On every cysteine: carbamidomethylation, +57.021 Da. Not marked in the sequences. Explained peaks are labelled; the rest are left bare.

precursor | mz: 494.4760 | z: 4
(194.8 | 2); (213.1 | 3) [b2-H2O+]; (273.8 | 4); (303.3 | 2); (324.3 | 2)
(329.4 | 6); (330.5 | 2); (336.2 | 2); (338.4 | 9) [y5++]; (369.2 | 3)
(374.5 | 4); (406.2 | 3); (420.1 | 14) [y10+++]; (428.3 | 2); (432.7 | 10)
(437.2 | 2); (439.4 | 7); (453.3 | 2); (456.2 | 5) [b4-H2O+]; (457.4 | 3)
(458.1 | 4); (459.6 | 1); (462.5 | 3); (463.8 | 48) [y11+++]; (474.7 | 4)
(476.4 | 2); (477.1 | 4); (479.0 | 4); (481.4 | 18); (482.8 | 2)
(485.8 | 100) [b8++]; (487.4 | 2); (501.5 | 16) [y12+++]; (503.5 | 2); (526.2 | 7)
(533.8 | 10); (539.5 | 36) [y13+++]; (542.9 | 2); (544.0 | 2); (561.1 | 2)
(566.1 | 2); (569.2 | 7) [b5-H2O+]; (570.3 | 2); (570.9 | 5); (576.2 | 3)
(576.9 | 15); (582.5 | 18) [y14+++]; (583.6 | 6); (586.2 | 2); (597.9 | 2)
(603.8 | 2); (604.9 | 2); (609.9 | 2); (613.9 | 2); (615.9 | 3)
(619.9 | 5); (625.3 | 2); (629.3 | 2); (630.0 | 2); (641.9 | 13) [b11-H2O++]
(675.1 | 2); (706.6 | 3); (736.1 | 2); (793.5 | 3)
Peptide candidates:
  ETENLMHDKSDENEKR [99%]
Theoretical neutral mass: 1973.8749 Da
Intensity explained: 59%
Backbone bonds with an ion: 7 of 15
Neutral mass: 1973.875 Da

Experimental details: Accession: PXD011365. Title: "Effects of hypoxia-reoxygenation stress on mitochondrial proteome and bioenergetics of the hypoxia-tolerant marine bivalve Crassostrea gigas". The sample under study is from Magallana gigas. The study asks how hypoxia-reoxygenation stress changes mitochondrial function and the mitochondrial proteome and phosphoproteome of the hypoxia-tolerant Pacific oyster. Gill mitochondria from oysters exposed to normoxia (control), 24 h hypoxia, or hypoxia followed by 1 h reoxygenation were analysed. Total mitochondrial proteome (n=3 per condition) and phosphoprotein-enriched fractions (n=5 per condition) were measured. Sample details: material: gill mitochondria; extract: phosphoprotein-enriched mitochondrial proteins. Protease used: trypsin. Low-resolution MS/MS; allow 0.5 m/z on fragment masses.